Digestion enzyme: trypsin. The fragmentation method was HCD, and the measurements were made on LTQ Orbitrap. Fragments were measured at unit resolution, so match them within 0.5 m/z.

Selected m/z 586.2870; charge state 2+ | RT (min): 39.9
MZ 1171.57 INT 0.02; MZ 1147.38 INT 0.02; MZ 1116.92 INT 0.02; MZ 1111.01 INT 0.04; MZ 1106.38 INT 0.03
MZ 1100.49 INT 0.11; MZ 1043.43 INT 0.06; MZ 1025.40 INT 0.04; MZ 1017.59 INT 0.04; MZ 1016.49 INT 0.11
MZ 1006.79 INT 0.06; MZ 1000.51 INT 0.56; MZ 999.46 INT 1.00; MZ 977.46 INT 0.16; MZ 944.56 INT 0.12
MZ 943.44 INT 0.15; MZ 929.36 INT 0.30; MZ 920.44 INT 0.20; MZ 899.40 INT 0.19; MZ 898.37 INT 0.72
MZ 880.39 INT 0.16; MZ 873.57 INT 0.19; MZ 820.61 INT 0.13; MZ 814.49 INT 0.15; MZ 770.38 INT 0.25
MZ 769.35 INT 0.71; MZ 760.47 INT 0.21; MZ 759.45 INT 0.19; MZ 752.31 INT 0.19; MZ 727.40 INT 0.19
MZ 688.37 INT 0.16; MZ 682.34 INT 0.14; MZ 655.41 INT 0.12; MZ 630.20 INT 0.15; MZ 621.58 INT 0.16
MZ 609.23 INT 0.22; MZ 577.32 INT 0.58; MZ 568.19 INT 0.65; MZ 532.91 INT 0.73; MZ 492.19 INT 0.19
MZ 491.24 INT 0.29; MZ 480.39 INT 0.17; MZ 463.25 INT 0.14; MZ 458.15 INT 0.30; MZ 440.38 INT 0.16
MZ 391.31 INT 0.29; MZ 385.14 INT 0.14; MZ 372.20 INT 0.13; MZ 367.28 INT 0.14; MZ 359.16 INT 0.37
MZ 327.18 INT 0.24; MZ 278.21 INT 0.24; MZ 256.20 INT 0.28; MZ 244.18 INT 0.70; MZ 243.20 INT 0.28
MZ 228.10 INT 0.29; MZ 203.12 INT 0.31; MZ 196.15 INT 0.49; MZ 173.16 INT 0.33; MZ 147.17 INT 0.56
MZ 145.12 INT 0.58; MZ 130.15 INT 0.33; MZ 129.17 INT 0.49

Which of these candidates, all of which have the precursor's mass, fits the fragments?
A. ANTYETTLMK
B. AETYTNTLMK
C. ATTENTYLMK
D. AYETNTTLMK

C, namely ATTENTYLMK. Match counts for b and y ions: 6 for A, 6 for B, 11 for C and 6 for D.

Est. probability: 99%
Matched peaks: 999.46: y(8), 898.37: y(7), 769.35: y(6), 145.12: a(2), 577.32: precursor-H2O²⁺, 147.17: y(1), 1000.51: y(8) 13C, 129.17: y(1)-H2O, 173.16: b(2), 391.31: y(3), 256.20: b(3)-H2O, 770.38: y(6) 13C, 278.21: y(2), 752.31: y(6)-NH3, 899.40: y(7) 13C, 880.39: y(7)-H2O, 385.14: b(4)-H2O, 655.41: y(5), 1100.49: y(9), 1025.40: b(9)